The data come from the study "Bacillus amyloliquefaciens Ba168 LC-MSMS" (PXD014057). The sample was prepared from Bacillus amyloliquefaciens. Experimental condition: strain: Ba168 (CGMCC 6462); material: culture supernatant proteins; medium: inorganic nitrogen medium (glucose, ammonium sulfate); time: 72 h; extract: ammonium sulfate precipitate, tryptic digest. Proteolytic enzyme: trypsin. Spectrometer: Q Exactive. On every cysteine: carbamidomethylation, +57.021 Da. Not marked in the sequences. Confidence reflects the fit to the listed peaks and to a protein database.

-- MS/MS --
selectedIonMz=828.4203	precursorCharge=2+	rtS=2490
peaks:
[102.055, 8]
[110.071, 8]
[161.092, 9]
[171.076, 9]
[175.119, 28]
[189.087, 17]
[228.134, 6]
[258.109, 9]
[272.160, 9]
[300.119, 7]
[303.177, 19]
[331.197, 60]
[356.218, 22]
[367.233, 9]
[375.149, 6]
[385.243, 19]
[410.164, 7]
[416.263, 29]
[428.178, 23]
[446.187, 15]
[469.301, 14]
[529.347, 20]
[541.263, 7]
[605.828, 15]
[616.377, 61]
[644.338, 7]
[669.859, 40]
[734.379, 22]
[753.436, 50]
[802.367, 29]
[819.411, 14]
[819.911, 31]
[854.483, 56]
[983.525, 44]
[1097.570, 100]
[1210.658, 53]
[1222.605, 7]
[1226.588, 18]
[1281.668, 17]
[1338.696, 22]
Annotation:
m/z 175.119: y1 +R
m/z 303.177: y2 +Q
m/z 416.263: y3 +L
m/z 529.347: y4 +I
m/z 616.377: y5 +S
m/z 753.436: y6 +H
m/z 854.483: y7 +T
m/z 983.525: y8 +E
m/z 1097.570: y9 +N
m/z 1210.658: y10 +L
m/z 605.828: y10++
m/z 669.859: y12++ +GA
m/z 734.379: y13++ +E
m/z 189.087: b2 +TS
m/z 375.149: b4 +EG
m/z 446.187: b5 +A
m/z 171.076: b2-H2O
m/z 300.119: b3-H2O
m/z 428.178: b5-H2O
m/z 541.263: b6-H2O
m/z 161.092: a2
m/z 819.411: precursor-H2O++
m/z 819.911: precursor-NH3++
m/z 228.134: int(LN)
m/z 258.109: int(EGA)
m/z 102.055: imm E
m/z 110.071: imm H
Best match: TSEGALNETHSILQR [very strong, 99%]
Chemical formula: C68H114N22O26
Theoretical neutral mass: 1654.8275 Da
Error: -0.9 ppm
Matched intensity: 75%
Specificity: one end was not made by the enzyme